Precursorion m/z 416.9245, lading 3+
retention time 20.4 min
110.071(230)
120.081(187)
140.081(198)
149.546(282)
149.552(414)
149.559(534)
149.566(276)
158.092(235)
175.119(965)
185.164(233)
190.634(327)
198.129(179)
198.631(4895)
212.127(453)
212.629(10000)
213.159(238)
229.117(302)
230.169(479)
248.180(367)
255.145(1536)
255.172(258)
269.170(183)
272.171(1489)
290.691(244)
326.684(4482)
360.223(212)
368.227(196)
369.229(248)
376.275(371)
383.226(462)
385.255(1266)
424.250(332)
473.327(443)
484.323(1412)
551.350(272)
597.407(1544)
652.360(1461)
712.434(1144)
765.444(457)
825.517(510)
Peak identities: 175.12 = y1, 272.17 = y2, 385.26 = y3, 484.32 = y4, 597.41 = y5, 712.43 = y6, 825.52 = y7, 424.25 = b1, 212.63 = b1(2+), 269.17 = b2(2+), 652.36 = b3, 326.68 = b3(2+), 765.44 = b4, 383.23 = b4(2+), 158.09 = y1-NH3, 255.15 = y2-NH3, 368.23 = y3-NH3, 290.69 = y5-NH3(2+), 185.16 = int(LV-CO), 213.16 = int(LV), 229.12 = int(ID), 110.07 = immonium H, 230.17 = intact tag
Potential peptides:
#1 [+229.1629]-H[+57.0215]IDLVIPR	high, 90%
PTMs: a TMT 6/10/11-plex tag on the N-terminus and carbamidomethylation on H1
Elemental formula: C54[13C]4H98N15[15N]O14
Mass error: -2.9 ppm
Intensity explained: 75%
Cleavages seen: 7 of 7
Source protein: glutamate-5-semialdehyde dehydrogenase (CTHT_0051500, G0SDE5)
Taxon: Chaetomium thermophilum

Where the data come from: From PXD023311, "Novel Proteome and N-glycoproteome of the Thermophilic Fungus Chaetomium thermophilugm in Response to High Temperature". The material is from Thermochaetoides thermophila. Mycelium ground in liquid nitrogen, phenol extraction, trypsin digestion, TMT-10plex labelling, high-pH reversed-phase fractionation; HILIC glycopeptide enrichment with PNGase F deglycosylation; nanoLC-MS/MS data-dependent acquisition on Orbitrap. The sample: strain: CGMCC 3.17990; material: mycelium; medium: CCM medium; time: 3 days growth; temperature: 30, 50 and 55 °C mixed in one TMT set; fraction: 15. The enzyme used for digestion was trypsin. Data were collected with HCD fragmentation on Q Exactive Plus.